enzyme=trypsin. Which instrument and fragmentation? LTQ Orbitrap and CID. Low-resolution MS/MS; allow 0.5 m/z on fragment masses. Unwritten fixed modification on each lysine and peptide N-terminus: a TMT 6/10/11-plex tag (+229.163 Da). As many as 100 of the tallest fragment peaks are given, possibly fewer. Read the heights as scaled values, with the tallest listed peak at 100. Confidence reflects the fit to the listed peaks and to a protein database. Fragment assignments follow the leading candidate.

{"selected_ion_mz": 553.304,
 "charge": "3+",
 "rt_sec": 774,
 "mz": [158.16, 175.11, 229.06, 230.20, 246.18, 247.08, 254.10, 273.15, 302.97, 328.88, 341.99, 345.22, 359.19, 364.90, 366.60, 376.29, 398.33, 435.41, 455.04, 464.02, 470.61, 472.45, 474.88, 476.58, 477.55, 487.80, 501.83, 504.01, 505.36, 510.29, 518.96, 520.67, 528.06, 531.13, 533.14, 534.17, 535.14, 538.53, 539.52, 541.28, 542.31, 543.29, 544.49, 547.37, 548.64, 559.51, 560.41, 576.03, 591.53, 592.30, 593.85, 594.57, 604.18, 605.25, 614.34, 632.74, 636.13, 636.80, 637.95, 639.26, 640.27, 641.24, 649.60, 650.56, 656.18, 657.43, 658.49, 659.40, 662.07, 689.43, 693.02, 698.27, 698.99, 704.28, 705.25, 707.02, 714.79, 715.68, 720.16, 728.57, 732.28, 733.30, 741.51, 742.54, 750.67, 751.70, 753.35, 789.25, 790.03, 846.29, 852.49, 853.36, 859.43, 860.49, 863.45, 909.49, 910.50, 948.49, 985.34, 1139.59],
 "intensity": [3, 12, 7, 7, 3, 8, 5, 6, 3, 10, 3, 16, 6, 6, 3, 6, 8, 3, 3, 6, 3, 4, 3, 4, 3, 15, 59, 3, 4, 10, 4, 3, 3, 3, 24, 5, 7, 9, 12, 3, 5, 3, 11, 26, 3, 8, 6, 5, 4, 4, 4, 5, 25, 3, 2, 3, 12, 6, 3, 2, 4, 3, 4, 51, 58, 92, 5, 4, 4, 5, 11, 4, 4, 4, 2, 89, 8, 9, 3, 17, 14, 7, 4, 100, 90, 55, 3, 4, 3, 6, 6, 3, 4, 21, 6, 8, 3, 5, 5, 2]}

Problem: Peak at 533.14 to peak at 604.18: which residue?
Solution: That is a gap of 71.04, so it matches alanine (A) (residue mass 71.04).

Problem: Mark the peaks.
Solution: y(1)+ +R 175.11, y(2)+ +A 246.18, y(3)+ +I 359.19, y(5)+ +SL 559.51, y(6)+ +P 656.18, y(6)++ 328.88, y(13)++ 657.43, b(1)+ +D 345.22, b(3)+ +MG 533.14, b(4)+ +A 604.18, b(5)+ +Q 732.28, b(6)+ +G 789.25, b(7)+ +G 846.29, b(8)++ +R 501.83, b(11)++ +PSL 650.56, b(12)++ +I 707.02, b(13)++ +A 742.54, prec-H2O+++ 547.37, b(3)+ isotope 534.17, b(4)+ isotope 605.25, b(5)+ isotope 733.30

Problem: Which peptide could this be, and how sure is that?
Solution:
  DMGAQGGRPSLIAR (0.99)

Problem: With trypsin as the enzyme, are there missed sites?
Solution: Count: 0.